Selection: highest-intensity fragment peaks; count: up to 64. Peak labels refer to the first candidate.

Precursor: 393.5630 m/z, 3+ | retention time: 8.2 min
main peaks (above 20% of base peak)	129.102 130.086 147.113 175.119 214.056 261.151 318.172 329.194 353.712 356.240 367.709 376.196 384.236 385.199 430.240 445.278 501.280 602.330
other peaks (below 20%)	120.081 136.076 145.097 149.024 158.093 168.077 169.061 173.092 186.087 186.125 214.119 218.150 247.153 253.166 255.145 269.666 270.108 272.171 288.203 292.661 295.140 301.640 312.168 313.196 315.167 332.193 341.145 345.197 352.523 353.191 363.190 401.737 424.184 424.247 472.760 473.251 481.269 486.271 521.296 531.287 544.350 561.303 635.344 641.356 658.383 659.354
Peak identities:
* 318.17 = b6++
* 129.10 = y1-H2O+
* 384.24 = b4+
* 367.71 = b7++
* 130.09 = y1-NH3+
* 147.11 = y1+
* 261.15 = b5++
* 356.24 = a4+
* 445.28 = y4+
* 521.30 = b5+
* 332.19 = y3+
* 658.38 = y6+
* 481.27 = b9++
* 218.15 = y2+
* 313.20 = b3+
* 424.25 = b8++
* 315.17 = y3-NH3+
* 641.36 = y6-NH3+
* 544.35 = y5+
* 472.76 = b9-NH3++
* 635.34 = b6+
Proposed peptide: RGVAHNVLNAK [99%]
Modified residues: none
Formula: C50H87N19O14
Intensity explained: 43%
Order not shown by the fragments: R1-V3

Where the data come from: Protein digestion was performed with trypsin. Fragmentation: HCD; instrument: Q Exactive HF.